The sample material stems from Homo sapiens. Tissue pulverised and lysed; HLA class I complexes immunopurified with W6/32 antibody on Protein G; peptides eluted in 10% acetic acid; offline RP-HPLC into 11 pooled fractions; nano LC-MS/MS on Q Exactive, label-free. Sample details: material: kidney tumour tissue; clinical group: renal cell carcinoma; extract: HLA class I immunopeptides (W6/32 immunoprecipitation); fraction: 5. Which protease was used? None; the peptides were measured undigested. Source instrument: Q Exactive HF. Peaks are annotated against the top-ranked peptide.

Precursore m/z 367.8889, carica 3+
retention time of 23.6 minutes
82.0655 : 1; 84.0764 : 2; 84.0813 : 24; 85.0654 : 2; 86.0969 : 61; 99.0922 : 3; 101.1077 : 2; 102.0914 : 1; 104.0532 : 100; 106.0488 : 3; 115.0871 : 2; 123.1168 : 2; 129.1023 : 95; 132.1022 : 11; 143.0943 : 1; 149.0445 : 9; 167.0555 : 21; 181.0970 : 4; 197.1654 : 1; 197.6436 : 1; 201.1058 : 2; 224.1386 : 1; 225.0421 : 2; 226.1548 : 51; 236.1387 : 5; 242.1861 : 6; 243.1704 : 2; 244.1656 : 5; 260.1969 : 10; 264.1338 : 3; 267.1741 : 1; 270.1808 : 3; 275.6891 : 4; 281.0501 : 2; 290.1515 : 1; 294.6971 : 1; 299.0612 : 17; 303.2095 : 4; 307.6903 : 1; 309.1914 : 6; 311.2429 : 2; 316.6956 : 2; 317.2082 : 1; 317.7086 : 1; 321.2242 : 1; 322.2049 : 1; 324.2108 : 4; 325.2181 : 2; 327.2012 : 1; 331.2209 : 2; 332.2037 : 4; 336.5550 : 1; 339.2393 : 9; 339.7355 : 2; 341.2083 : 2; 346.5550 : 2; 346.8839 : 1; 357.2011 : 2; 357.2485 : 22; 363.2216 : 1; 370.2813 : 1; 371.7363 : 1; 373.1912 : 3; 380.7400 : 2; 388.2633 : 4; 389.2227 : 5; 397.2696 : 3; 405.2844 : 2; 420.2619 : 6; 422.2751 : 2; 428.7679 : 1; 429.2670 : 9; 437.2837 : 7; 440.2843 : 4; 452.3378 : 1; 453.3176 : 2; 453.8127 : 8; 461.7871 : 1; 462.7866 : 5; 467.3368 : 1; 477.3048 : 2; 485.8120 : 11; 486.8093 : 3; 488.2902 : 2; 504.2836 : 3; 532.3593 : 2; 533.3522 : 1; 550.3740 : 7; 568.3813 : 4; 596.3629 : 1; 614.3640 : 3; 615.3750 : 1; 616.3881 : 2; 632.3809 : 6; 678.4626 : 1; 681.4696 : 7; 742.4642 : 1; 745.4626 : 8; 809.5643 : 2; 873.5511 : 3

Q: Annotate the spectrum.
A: imm. M 104.0532 | imm. L/I 86.0969 | imm. K-NH3 84.0813 | y3+ 357.2485 | y1+ 132.1022 | y8++ 485.8120 | y2+ 260.1969 | y3-H2O+ 339.2393 | y6+ 745.4626 | y8-CH4SO++ 453.8127 | y6-CH4SO+ 681.4696 | y7++ 437.2837 | y5+ 632.3809 | y2-H2O+ 242.1861 | internal IKM(+15.99) 389.2227 | y8+++ 324.2108 | y4-CH4SO+ 440.2843 | y5-CH4SO+ 568.3813 | internal KM(+15.99)P 373.1912 | y7+ 873.5511 | y4+ 504.2836 | parent-CH4SO+++ 346.5550 | y7-CH4SO+ 809.5643 | b3+ 357.2011 | y7-CH4SO++ 405.2844 | y8-NH3++ 477.3048 | y2-NH3+ 243.1704 | a2+ 201.1058 | imm. K 101.1077 | y5++ 316.6956 | internal KIK 370.2813 | internal PKIK 467.3368 | y7-NH3++ 428.7679

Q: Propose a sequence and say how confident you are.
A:
- MPKIKM(+15.99)PKI 99%